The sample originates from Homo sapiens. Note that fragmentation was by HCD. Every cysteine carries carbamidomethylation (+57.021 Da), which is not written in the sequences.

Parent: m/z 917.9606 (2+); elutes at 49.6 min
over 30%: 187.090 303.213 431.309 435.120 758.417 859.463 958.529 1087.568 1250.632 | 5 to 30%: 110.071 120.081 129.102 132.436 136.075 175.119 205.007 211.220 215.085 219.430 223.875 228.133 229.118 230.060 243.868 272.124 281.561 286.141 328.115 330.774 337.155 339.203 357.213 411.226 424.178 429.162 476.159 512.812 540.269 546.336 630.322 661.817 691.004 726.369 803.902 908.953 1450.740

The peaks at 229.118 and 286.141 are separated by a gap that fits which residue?
Spacing 57.023 -> glycine (G), residue mass 57.021.

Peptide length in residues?
Number of residues: 16.

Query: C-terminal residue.
Lysine (K).

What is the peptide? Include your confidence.
LDGVAEYEVTPDDKRK
Assignment confidence: almost certain

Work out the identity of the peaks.
mz,ion
129.102,y1-H2O
136.075,imm Y
228.133,internal-GVA
229.118,b2
272.124,internal-DGV
286.141,b3
303.213,y2
328.115,internal-PDD
429.162,internal-TPDD
431.309,y3
546.336,y4
758.417,y6
803.902,y14(2+)
859.463,y7
908.953,p-H2O(2+)
958.529,y8
1087.568,y9
1250.632,y10
1450.740,y12

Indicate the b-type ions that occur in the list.
b2 and b3.